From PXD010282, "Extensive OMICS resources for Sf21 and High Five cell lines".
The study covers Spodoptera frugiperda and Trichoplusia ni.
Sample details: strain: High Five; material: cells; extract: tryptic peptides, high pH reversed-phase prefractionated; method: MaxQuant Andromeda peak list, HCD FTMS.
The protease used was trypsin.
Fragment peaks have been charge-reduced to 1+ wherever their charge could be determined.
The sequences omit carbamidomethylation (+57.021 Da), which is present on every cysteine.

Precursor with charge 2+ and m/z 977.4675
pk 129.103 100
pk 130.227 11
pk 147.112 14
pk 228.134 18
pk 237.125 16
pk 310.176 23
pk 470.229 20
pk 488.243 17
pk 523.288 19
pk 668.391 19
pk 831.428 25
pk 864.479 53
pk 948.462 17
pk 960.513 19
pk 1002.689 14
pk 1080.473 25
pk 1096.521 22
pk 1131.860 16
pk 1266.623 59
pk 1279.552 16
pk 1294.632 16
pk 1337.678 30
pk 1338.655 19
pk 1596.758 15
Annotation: 147.112 is y1 +K | 310.176 is y2 +Y | 523.288 is y4 +NV | 1096.521 is y9 | 1266.623 is y11 +GL | 1337.678 is y12 +A | 488.243 is b4 | 129.103 is y1-H2O | 470.229 is b4-H2O
Top hit: ETKEEAGLSEDELNVYK (90%)
Formula: C83H132N20O34
Theoretical neutral mass: 1952.9215 Da
Error: -0.5 ppm
Intensity explained: 51%
Backbone bonds with an ion: 7 of 16
Source protein: Bis(5'-nucleosyl)-tetraphosphatase [asymmetrical] (LOC113505248, A0A7E5WSA8)
Residues: 53-69
Neutral mass: 1952.920 Da
Order taken from the database: E1-E4, G7-L8, S9-L13, N14-V15